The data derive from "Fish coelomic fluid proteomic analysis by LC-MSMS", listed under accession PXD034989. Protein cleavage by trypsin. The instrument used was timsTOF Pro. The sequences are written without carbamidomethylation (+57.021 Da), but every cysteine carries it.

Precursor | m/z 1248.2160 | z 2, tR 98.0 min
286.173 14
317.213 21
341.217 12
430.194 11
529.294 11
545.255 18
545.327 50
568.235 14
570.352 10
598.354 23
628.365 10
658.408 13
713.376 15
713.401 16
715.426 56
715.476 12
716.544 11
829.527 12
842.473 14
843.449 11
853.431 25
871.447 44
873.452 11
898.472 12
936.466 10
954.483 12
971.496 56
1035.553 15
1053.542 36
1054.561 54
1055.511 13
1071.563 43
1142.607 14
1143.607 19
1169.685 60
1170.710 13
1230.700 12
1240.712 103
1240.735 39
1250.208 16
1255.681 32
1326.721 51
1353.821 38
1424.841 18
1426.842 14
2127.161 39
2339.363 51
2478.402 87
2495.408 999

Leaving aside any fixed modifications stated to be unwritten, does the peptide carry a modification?
No.

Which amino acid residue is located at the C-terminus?
K, that is, lysine.

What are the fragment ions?
317.213 (y3 +GLK), 545.327 (y5 +EV), 658.408 (y6 +I), 715.426 (y7 +G), 1169.685 (y11), 1240.735 (y12 +A), 1353.821 (y13 +I), 1424.841 (y14 +A), 2127.161 (y21), 2339.363 (y23 +VL), 598.354 (b6), 713.376 (b7 +D), 871.447 (b9 +GT), 1071.563 (b11 +TV), 1142.607 (b12 +A), 1255.681 (b13 +I), 1326.721 (b14 +A), 853.431 (b9-H2O), 954.483 (b10-H2O), 1053.542 (b11-H2O), 1054.561 (b11-NH3), 843.449 (a9), 2495.408 (prec), 1143.607 (b12 isotope)

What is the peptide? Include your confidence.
{"GVVLTQDGTTVAIAPMLLGIEVGLK": "high"}

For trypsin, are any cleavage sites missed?
Zero.

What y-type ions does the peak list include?
y3, y5, y6, y7, y11, y12, y13, y14, y21 and y23.

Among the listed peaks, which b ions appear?
b6, b7, b9, b11, b12, b13 and b14.